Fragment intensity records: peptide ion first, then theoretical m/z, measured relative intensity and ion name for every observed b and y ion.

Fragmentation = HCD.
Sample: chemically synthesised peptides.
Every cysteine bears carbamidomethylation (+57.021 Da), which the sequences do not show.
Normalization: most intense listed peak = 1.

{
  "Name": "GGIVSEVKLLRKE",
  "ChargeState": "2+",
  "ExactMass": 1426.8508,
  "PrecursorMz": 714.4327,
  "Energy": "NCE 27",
  "mz": [148.060,228.134,276.155,327.203,414.235,432.257,543.277,545.341,551.335,576.859,600.869,640.906,642.346,657.411,658.425,786.520,883.525,885.588,996.609,1014.631,1101.663,1152.710,1200.731],
  "h": [0.300,0.522,0.207,0.176,0.079,0.286,0.162,0.191,0.368,0.172,0.460,1.000,0.137,0.092,0.405,0.480,0.125,0.377,0.109,0.214,0.648,0.116,0.140],
  "ion": ["y1","b3","y2","b4","b5","y3","b6","y4","y9^2+","b11^2+","y10^2+","b12^2+","b7","y11^2+","y5","y6","b9","y7","b10","y8","y9","b11","y10"]
}

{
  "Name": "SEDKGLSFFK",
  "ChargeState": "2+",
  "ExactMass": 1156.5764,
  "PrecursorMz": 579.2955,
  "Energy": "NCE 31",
  "mz": [147.113,217.082,294.181,332.109,413.745,441.250,460.204,471.258,517.225,528.282,535.779,630.309,641.366,698.387,717.341,826.482,864.410,941.509,1011.478],
  "h": [0.534,0.372,0.366,0.141,0.164,0.106,0.040,0.530,0.076,0.243,0.086,0.124,0.107,1.000,0.086,0.281,0.228,0.566,0.087],
  "ion": ["y1","b2","y2","b3","y7^2+","y3","b4","y8^2+","b5","y4","y9^2+","b6","y5","y6","b7","y7","b8","y8","b9"]
}

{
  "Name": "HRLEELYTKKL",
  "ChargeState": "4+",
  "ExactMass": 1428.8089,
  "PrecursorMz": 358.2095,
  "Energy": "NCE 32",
  "mz": [132.102,147.587,204.129,245.173,260.197,268.651,294.167,333.172,388.292,389.714,407.251,433.579,471.246,489.340,536.294,652.403,665.337,778.421,941.484],
  "h": [0.082,0.047,0.026,0.027,0.287,0.296,0.087,1.000,0.124,0.408,0.025,0.062,0.052,0.112,0.157,0.053,0.800,0.211,0.045],
  "ion": ["y1","b2^2+","b3^2+","y4^2+","y2","b4^2+","b2","b5^2+","y3","b6^2+","b3","b10^3+","b7^2+","y4","b4","y5","b5","b6","b7"]
}

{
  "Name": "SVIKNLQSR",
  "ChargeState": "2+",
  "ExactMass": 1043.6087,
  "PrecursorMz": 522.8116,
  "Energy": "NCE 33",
  "mz": [175.119,187.108,262.151,300.192,373.219,390.210,429.761,479.296,503.294,542.330,617.337,655.414,745.432,858.516,870.504],
  "h": [0.146,0.350,0.050,0.055,0.342,0.096,0.405,0.035,0.187,0.027,1.000,0.010,0.836,0.545,0.023],
  "ion": ["y1","b2","y2","b3","y6^2+","y3","y7^2+","y8^2+","y4","b5","y5","b6","y6","y7","b8"]
}

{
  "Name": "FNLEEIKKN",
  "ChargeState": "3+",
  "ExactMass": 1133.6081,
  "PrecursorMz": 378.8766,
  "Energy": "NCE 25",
  "mz": [133.061,195.129,251.671,261.156,262.119,316.192,375.203,380.714,389.251,437.256,494.277,502.335,504.245,631.377,633.288,760.420,873.504],
  "h": [0.102,0.005,0.127,0.100,0.218,0.049,0.024,0.162,0.129,0.917,1.000,0.091,0.016,0.289,0.009,0.351,0.013],
  "ion": ["y1","y3^2+","y4^2+","y2","b2","y5^2+","b3","y6^2+","y3","y7^2+","y8^2+","y4","b4","y5","b5","y6","y7"]
}

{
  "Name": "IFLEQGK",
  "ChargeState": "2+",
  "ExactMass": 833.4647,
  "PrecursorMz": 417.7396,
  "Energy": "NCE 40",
  "mz": [147.113,204.134,261.160,332.193,461.235,574.320,721.388],
  "h": [1.000,0.935,0.526,0.586,0.279,0.495,0.349],
  "ion": ["y1","y2","b2","y3","y4","y5","y6"]
}

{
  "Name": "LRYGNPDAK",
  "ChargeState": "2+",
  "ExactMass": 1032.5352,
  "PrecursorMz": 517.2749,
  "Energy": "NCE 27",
  "mz": [147.113,218.150,408.704,430.230,460.733,604.320,764.357,816.400,887.437],
  "h": [0.195,0.744,0.130,0.052,0.043,0.172,0.078,1.000,0.274],
  "ion": ["y1","y2","b7^2+","y4","y8^2+","b5","y7","b7","b8"]
}

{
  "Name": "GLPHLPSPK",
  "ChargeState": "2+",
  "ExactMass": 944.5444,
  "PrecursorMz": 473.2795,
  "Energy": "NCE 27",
  "mz": [147.113,171.113,244.166,331.198,339.700,388.227,405.224,428.250,518.309,541.334,678.393,702.393,775.446],
  "h": [0.081,0.055,0.044,0.010,0.066,1.000,0.016,0.057,0.033,0.078,0.063,0.021,0.169],
  "ion": ["y1","b2","y2","y3","y6^2+","y7^2+","b4","y4","b5","y5","y6","b7","y7"]
}

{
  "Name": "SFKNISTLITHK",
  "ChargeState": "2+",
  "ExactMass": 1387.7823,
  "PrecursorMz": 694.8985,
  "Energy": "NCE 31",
  "mz": [147.113,235.108,284.172,363.203,385.219,477.246,498.303,577.848,590.330,611.388,712.435,799.467,912.551,1026.594,1154.689],
  "h": [0.397,0.175,0.319,0.168,0.479,0.367,0.121,0.625,0.269,0.127,0.202,0.896,0.453,1.000,0.135],
  "ion": ["y1","b2","y2","b3","y3","b4","y4","y10^2+","b5","y5","y6","y7","y8","y9","y10"]
}